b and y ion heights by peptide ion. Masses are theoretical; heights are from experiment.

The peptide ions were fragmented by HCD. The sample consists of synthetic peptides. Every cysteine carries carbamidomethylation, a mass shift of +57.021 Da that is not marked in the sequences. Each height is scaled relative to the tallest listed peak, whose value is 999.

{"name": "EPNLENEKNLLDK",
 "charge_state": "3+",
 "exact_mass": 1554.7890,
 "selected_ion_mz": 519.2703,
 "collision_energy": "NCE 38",
 "mz": [147.113, 227.103, 262.140, 365.727, 375.224, 430.248, 487.269, 488.308, 551.791, 591.293, 602.351, 608.333, 647.836, 665.354, 697.315, 730.446, 826.358, 859.488, 973.531, 1102.574],
 "intensity": [609, 31, 999, 62, 390, 62, 265, 219, 234, 47, 468, 140, 47, 94, 16, 265, 31, 156, 187, 109],
 "ion": ["y1", "b2", "y2", "y6^2", "y3", "y7^2", "y8^2", "y4", "y9^2", "b10^2", "y5", "y10^2", "b11^2", "y11^2", "b6", "y6", "b7", "y7", "y8", "y9"]}

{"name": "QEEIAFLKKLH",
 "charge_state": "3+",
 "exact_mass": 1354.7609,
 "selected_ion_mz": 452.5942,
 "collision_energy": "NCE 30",
 "mz": [156.077, 258.108, 263.179, 269.161, 319.721, 393.255, 397.256, 428.774, 485.316, 525.351, 549.837, 600.853, 614.358, 638.435, 785.503, 856.540],
 "intensity": [559, 40, 50, 110, 210, 330, 150, 999, 330, 320, 450, 110, 140, 250, 130, 130],
 "ion": ["y1", "b2", "y4^2", "y2", "y5^2", "y6^2", "y3", "y7^2", "y8^2", "y4", "y9^2", "b10^2", "y10^2", "y5", "y6", "y7"]}

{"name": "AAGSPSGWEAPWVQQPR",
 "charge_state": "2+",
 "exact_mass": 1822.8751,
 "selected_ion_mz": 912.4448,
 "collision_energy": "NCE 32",
 "mz": [143.081, 175.119, 200.103, 272.172, 287.135, 384.188, 400.230, 471.220, 528.289, 627.357, 714.321, 769.381, 813.437, 843.363, 910.489, 914.400, 981.526, 1110.569, 1296.648, 1353.670, 1440.702, 1537.755],
 "intensity": [60, 20, 40, 120, 50, 10, 40, 20, 150, 80, 30, 150, 40, 30, 999, 50, 500, 410, 150, 200, 140, 270],
 "ion": ["b2", "y1", "b3", "y2", "b4", "b5", "y3", "b6", "y4", "y5", "b8", "y13^2", "y6", "b9", "y7", "b10", "y8", "y9", "y10", "y11", "y12", "y13"]}

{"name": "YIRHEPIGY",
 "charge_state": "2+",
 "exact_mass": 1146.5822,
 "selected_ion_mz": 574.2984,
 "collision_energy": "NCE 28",
 "mz": [182.081, 239.103, 277.155, 350.182, 352.187, 398.709, 433.256, 436.225, 449.239, 455.251, 483.761, 492.767, 570.315, 578.282, 699.357, 715.341, 796.410, 871.442, 909.494, 966.516, 984.526],
 "intensity": [80, 140, 20, 170, 30, 999, 70, 10, 270, 539, 300, 90, 140, 30, 659, 20, 60, 110, 130, 70, 30],
 "ion": ["y1", "y2", "b2", "b5^2", "y3", "b6^2", "b3", "y7^2", "y4", "b7^2", "b8^2", "y8^2", "b4", "y5", "b5", "y6", "b6", "y7", "b7", "b8", "y8"]}

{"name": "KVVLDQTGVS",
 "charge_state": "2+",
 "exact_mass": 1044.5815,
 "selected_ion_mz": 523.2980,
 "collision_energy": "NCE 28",
 "mz": [106.050, 205.118, 228.171, 262.140, 327.239, 342.208, 363.187, 392.732, 421.243, 440.323, 470.777, 491.246, 555.350, 606.273, 683.409, 719.357, 784.456, 818.425, 841.478, 940.546],
 "intensity": [519, 120, 30, 30, 120, 20, 40, 60, 120, 130, 40, 20, 80, 20, 90, 30, 120, 10, 999, 270],
 "ion": ["y1", "y2", "b2", "y3", "b3", "b6^2", "y4", "b7^2", "b8^2", "b4", "b9^2", "y5", "b5", "y6", "b6", "y7", "b7", "y8", "b8", "b9"]}

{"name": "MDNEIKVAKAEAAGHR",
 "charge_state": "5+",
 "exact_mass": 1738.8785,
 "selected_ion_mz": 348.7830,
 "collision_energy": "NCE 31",
 "mz": [156.593, 175.119, 185.103, 220.622, 247.075, 256.140, 280.488, 304.167, 320.662, 337.189, 356.180, 361.118, 369.199, 379.888, 417.582, 420.228, 440.236, 451.226, 455.746, 460.597, 490.160, 498.611, 505.281, 511.274, 569.328, 625.870, 640.316, 690.391, 711.353, 839.448, 910.485, 1009.554],
 "intensity": [190, 699, 200, 220, 60, 180, 40, 80, 50, 100, 140, 60, 999, 90, 40, 300, 769, 30, 380, 60, 20, 20, 240, 809, 170, 40, 340, 20, 529, 70, 70, 20],
 "ion": ["y2^2", "y1", "y3^2", "y4^2", "b2", "y5^2", "y8^3", "y9^3", "y6^2", "y10^3", "y7^2", "b3", "y3", "y11^3", "y12^3", "y8^2", "y4", "b8^2", "y9^2", "y13^3", "b4", "y14^3", "y10^2", "y5", "y11^2", "y12^2", "y6", "y13^2", "y7", "y8", "y9", "y10"]}

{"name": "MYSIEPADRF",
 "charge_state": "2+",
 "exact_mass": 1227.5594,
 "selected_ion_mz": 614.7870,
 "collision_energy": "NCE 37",
 "mz": [166.086, 295.111, 303.156, 322.187, 382.143, 605.304, 734.347, 847.431, 934.463, 1097.526],
 "intensity": [494, 157, 56, 258, 146, 999, 303, 146, 730, 112],
 "ion": ["y1", "b2", "y5^2", "y2", "b3", "y5", "y6", "y7", "y8", "y9"]}

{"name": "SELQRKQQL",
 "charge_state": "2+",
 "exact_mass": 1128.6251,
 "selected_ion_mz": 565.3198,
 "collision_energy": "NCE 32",
 "mz": [132.102, 217.082, 260.160, 330.166, 371.714, 388.219, 400.741, 435.743, 457.283, 458.225, 499.773, 516.314, 521.804, 614.326, 672.415, 742.421, 800.474, 870.479, 913.558, 998.538],
 "intensity": [60, 999, 170, 130, 30, 50, 220, 440, 719, 30, 490, 100, 140, 230, 270, 639, 539, 539, 579, 20],
 "ion": ["y1", "b2", "y2", "b3", "b6^2", "y3", "y6^2", "b7^2", "y7^2", "b4", "b8^2", "y4", "y8^2", "b5", "y5", "b6", "y6", "b7", "y7", "b8"]}

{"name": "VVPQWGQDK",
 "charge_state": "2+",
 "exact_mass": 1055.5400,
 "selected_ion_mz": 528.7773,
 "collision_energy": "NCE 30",
 "mz": [147.113, 199.144, 262.140, 429.709, 447.220, 479.243, 633.299, 761.358, 858.410],
 "intensity": [20, 110, 10, 999, 60, 20, 240, 70, 500],
 "ion": ["y1", "b2", "y2", "y7^2", "y4", "y8^2", "y5", "y6", "y7"]}

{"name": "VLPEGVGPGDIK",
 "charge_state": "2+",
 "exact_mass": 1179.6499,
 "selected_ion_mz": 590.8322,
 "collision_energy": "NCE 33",
 "mz": [147.113, 213.160, 260.197, 484.756, 529.298, 541.298, 586.320, 685.388, 742.409, 871.452, 968.505],
 "intensity": [70, 110, 200, 999, 90, 30, 260, 40, 350, 160, 350],
 "ion": ["y1", "b2", "y2", "y10^2", "y5", "y11^2", "y6", "y7", "y8", "y9", "y10"]}

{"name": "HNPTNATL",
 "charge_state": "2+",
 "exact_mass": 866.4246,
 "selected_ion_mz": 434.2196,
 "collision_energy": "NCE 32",
 "mz": [132.102, 225.608, 233.150, 252.109, 318.148, 368.672, 450.210, 564.253, 635.290, 736.337],
 "intensity": [390, 40, 280, 999, 40, 20, 120, 609, 509, 50],
 "ion": ["y1", "b4^2", "y2", "b2", "b6^2", "b7^2", "b4", "b5", "b6", "b7"]}

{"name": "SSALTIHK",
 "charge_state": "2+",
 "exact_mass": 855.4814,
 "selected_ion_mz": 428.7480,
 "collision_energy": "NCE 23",
 "mz": [147.113, 175.071, 246.108, 284.172, 306.197, 341.716, 359.193, 385.232, 397.256, 460.240, 498.303, 611.388, 682.425, 710.383, 769.457],
 "intensity": [210, 500, 260, 200, 50, 579, 80, 470, 110, 50, 589, 599, 999, 150, 110],
 "ion": ["y1", "b2", "b3", "y2", "y5^2", "y6^2", "b4", "y7^2", "y3", "b5", "y4", "y5", "y6", "b7", "y7"]}